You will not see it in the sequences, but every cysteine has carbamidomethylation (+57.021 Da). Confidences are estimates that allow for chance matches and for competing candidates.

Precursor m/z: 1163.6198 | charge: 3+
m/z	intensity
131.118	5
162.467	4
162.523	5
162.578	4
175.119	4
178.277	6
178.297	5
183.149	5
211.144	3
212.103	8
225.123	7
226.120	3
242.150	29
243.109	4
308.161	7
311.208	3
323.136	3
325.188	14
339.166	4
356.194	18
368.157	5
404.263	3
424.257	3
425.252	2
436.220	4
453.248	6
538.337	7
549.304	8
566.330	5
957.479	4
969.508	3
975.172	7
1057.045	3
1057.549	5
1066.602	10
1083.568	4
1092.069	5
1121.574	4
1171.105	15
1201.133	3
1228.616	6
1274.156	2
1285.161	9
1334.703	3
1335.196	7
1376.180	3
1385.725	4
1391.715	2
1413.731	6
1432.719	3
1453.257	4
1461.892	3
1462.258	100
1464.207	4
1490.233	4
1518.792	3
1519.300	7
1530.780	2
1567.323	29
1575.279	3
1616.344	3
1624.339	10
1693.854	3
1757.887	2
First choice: LQNPLPGTVIDVEVTRPEWYDFFIVSQAVR
ID confidence: 90%
Chemical formula: C162H246N40O46 | Calculated monoisotopic mass: 3487.8140 Da | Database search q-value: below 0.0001 | Source protein: Piwi-like protein 1 (Piwil1, Q9JMB7) | Precursor neutral mass: 3487.838 Da | Order not fixed by the main ion series: L1-Q2, G7-T8, V14-E18, W19-D21, F22-V29
Identified fragments:
131.118	5	?
162.467	4	?
162.523	5	?
162.578	4	?
175.119	4	y1
178.277	6	?
178.297	5	?
183.149	5	internal-PL-CO
211.144	3	internal-PL
212.103	8	internal-NP
225.123	7	b2-NH3
226.120	3	?
242.150	29	b2
243.109	4	internal-QN
308.161	7	?
311.208	3	?
323.136	3	?
325.188	14	internal-NPL
339.166	4	b3-NH3
356.194	18	b3
368.157	5	?
404.263	3	?
424.257	3	?
425.252	2	a4
436.220	4	b4-NH3
453.248	6	b4
538.337	7	a5
549.304	8	b5-NH3
566.330	5	b5
957.479	4	?
969.508	3	?
975.172	7	?
1057.045	3	y17++
1057.549	5	y17++ isotope
1066.602	10	y9
1083.568	4	?
1092.069	5	?
1121.574	4	y18++
1171.105	15	y19++
1201.133	3	?
1228.616	6	y20++
1274.156	2	?
1285.161	9	y21++
1334.703	3	y22++
1335.196	7	y22++ isotope
1376.180	3	?
1385.725	4	?
1391.715	2	?
1413.731	6	y24++
1432.719	3	?
1453.257	4	y25-H2O++
1461.892	3	?
1462.258	100	y25++
1464.207	4	?
1490.233	4	?
1518.792	3	y26++
1519.300	7	y26++ isotope
1530.780	2	y12
1567.323	29	y27++
1575.279	3	?
1616.344	3	?
1624.339	10	y28++
1693.854	3	?
1757.887	2	?

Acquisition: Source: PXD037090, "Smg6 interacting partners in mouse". The sample originates from Mus musculus. Sample details: material: chromatoid body from testis; genotype: control (Smg6 floxed, Ngn3-Cre negative); extract: DDX4 immunoprecipitation (chromatoid body isolation). Proteins were digested with trypsin. Precursors were fragmented using HCD; instrument: LTQ Orbitrap Elite.